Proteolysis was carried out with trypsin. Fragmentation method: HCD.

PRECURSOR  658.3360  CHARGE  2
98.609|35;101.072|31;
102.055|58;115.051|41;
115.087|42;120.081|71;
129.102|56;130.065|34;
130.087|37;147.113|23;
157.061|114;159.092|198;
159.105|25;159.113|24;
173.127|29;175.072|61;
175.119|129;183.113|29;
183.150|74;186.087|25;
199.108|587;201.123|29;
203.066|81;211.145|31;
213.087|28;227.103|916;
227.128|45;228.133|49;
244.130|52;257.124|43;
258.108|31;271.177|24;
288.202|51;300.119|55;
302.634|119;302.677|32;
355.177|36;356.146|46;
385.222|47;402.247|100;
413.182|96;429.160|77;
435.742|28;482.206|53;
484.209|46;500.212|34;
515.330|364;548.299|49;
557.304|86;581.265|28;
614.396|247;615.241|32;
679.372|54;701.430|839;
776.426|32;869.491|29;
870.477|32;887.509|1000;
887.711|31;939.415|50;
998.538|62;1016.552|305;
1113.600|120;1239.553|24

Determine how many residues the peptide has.
Length: 11 residues.

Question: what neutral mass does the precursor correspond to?
Neutral mass: 1314.657 Da; formula: (m/z − 1.00728) × 2.

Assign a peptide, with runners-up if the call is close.
SDPEWSVINLR
ID confidence: 99%

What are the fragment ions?
  887.509 y7
  227.103 internal-PE
  701.430 y6
  199.108 internal-PE-CO
  515.330 y4
  1016.552 y8
  614.396 y5
  159.092 immonium W
  175.119 y1
  1113.600 y9
  402.247 y3
  413.182 internal-PEW
  557.304 y9++
  203.066 b2
  429.160 b4
  998.538 y8-H2O
  175.072 a2
  102.055 immonium E
  300.119 b3
  288.202 y2
  548.299 y9-H2O++
  228.133 internal-IN
  385.222 y3-NH3
  500.212 internal-PEWS
  870.477 y7-NH3
  615.241 b5
  869.491 y7-H2O
  213.087 internal-DP
  435.742 y7-NH3++
  271.177 y2-NH3

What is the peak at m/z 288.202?
m/z 288.202, ion y2, the last 2 residues (LR), charge 1+.